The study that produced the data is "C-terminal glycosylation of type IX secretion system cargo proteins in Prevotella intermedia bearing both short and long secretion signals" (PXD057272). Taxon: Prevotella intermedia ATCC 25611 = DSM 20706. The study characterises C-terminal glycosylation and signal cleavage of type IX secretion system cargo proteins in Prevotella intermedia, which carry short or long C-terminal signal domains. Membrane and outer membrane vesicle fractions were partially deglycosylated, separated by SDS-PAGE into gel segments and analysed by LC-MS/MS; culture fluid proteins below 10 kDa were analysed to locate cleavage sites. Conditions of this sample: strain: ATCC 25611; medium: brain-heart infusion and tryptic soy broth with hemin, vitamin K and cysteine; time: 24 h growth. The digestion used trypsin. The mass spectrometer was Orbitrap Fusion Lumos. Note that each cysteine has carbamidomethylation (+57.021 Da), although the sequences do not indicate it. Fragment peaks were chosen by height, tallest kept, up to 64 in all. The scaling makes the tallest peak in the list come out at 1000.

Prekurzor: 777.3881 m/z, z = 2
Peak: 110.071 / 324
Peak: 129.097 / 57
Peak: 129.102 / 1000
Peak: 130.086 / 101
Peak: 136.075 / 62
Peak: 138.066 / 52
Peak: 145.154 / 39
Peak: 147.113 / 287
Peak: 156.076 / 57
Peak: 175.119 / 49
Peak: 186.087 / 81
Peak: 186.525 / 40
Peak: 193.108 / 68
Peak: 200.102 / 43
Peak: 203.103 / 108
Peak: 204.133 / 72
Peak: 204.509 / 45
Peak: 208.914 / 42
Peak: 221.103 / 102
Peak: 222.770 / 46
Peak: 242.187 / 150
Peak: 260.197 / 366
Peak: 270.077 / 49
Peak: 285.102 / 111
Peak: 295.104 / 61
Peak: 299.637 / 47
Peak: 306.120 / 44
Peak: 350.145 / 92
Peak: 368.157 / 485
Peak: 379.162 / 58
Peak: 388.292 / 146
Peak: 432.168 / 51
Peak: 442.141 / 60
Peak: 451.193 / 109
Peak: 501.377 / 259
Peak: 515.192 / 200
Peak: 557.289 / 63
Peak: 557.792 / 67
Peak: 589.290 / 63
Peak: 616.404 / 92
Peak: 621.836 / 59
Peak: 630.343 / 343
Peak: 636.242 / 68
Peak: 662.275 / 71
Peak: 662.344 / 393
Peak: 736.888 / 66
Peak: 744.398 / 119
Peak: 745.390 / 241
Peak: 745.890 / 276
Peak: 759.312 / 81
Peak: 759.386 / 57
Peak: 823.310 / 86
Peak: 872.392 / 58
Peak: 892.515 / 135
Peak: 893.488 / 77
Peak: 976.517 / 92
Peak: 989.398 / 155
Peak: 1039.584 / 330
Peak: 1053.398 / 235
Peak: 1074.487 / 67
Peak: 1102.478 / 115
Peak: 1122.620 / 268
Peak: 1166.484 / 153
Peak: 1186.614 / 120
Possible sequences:
1. TEHM[+15.9949]FFEDLKIK (secure)
Molecular formula: C71H108N16O21S
Precursor error: +1.3 ppm
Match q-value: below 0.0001
Fragment ions: 110.071: immonium H, 129.102: y1-H2O, 130.086: y1-NH3, 147.113: y1, 203.103: a2, 242.187: y2-H2O, 260.197: y2, 285.102: internal HM[+15.9949], 350.145: b3-H2O, 368.157: b3, 388.292: y3, 432.168: internal HM[+15.9949]F, 451.193: b4-CH4SO, 501.377: y4, 515.192: b4, 616.404: y5, 630.343: y10-CH4SO++, 662.344: y10++, 745.390: precursor-CH4SO++, 745.890: precursor-CH4SO++ isotope, 892.515: y7, 989.398: b8-CH4SO, 1039.584: y8, 1053.398: b8, 1102.478: b9-CH4SO, 1122.620: y9-CH4SO, 1166.484: b9, 1186.614: y9